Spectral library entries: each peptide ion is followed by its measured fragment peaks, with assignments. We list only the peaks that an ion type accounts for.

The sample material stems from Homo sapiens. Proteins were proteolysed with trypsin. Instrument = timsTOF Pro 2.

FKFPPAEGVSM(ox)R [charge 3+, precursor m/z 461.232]
```text
1. 345.1860/9 = y3-CH4SO
2. 355.1590/6 = PAEG internal
3. 409.1890/29 = y3
4. 413.2170/6 = FPPA internal
5. 431.7060/11 = y8²⁺
6. 480.2320/11 = y9²⁺
7. 501.2770/49 = y5-CH4SO
8. 520.2870/26 = b4
9. 565.2740/100 = y5
10. 630.3170/27 = y6-CH4SO
11. 670.3690/19 = b6-H2O
12. 676.3070/6 = y6-H2O
13. 688.3810/42 = b6
14. 694.3190/55 = y6
15. 765.3500/11 = y7
16. 798.4100/13 = y8-CH4SO
17. 857.4300/6 = b8-NH3
18. 862.4240/16 = y8
19. 874.4540/20 = b8
```
Certainty: very strong, 99%